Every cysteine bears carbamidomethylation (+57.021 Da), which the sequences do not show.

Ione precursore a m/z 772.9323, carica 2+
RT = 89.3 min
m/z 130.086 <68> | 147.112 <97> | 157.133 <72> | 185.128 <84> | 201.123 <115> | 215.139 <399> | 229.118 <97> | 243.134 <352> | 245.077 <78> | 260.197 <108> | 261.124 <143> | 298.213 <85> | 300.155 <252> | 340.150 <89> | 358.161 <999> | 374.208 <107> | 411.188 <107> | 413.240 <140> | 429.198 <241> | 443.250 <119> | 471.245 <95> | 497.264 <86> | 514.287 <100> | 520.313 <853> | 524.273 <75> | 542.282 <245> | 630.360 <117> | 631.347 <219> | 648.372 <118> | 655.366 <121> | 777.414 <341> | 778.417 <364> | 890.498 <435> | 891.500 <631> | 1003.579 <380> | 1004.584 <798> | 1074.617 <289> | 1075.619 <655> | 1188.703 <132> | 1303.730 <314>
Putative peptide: LEDLALLEQPYIK
How sure: high, 99%
Alternative assignments: none found
Molecular formula: C72H117N15O22 | Share of listed intensity explained: 68% | Backbone bonds with an ion: 10 of 12 | Protein: Elongation factor Ts, mitochondrial (EFTS, A0A9D4YQ80) | Residues: 748-760
Ion assignments:
m/z 130.086 <68> = y1-NH3+ | 147.112 <97> = y1+ | 157.133 <72> = internal LA-CO | 185.128 <84> = internal LA | 201.123 <115> = internal DL-CO | 215.139 <399> = a2+ | 229.118 <97> = internal DL | 243.134 <352> = b2+ | 245.077 <78> = internal ED | 260.197 <108> = y2+ | 261.124 <143> = internal PY | 298.213 <85> = internal LAL | 300.155 <252> = internal DLA | 340.150 <89> = b3-H2O+ | 358.161 <999> = b3+ | 374.208 <107> = internal PYI | 411.188 <107> = n/a | 413.240 <140> = internal DLAL | 429.198 <241> = internal EDLA | 443.250 <119> = a4+ | 471.245 <95> = b4+ | 497.264 <86> = n/a | 514.287 <100> = a5+ | 520.313 <853> = y4+ | 524.273 <75> = b5-H2O+ | 542.282 <245> = b5+ | 630.360 <117> = n/a | 631.347 <219> = y5-NH3+ | 648.372 <118> = y5+ | 655.366 <121> = b6+ | 777.414 <341> = y6+ | 778.417 <364> = n/a | 890.498 <435> = y7+ | 891.500 <631> = n/a | 1003.579 <380> = y8+ | 1004.584 <798> = n/a | 1074.617 <289> = y9+ | 1075.619 <655> = n/a | 1188.703 <132> = n/a | 1303.730 <314> = n/a

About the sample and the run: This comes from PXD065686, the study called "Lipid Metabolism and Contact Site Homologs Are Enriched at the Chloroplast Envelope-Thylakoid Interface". In terms of species, the sample is from Lathyrus oleraceus. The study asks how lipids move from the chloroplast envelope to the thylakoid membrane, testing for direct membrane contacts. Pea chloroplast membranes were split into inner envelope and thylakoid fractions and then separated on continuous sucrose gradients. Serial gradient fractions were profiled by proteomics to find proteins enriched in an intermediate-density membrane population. The proteins were cleaved with trypsin. Note that the instrument was Orbitrap Eclipse.